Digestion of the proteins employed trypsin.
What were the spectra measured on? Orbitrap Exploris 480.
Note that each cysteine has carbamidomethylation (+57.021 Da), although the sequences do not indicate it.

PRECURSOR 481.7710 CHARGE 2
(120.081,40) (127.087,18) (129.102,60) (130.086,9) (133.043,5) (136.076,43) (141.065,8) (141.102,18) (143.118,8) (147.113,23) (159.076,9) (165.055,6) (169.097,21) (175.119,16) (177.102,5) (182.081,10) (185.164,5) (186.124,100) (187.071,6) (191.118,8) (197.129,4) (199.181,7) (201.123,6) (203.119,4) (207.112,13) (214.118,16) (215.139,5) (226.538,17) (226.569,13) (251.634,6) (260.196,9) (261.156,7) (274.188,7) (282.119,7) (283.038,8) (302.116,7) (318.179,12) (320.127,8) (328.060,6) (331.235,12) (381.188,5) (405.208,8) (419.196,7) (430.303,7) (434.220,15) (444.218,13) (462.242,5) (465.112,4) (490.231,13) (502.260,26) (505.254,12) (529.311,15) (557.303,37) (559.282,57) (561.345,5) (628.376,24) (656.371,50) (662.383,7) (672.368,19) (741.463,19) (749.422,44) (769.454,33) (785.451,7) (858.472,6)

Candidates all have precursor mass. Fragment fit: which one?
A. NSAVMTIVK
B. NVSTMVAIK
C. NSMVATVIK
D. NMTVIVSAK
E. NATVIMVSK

B, that is, NVSTMVAIK.

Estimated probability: 0.99
Peak labels:
147.113  y1 +K
260.196  y2 +I
331.235  y3 +A
430.303  y4 +V
561.345  y5 +M
662.383  y6 +T
749.422  y7 +S
214.118  b2 +NV
129.102  y1-H2O
130.086  y1-NH3
186.124  a2
302.116  internal STM-H2O
320.127  internal STM
419.196  internal VSTM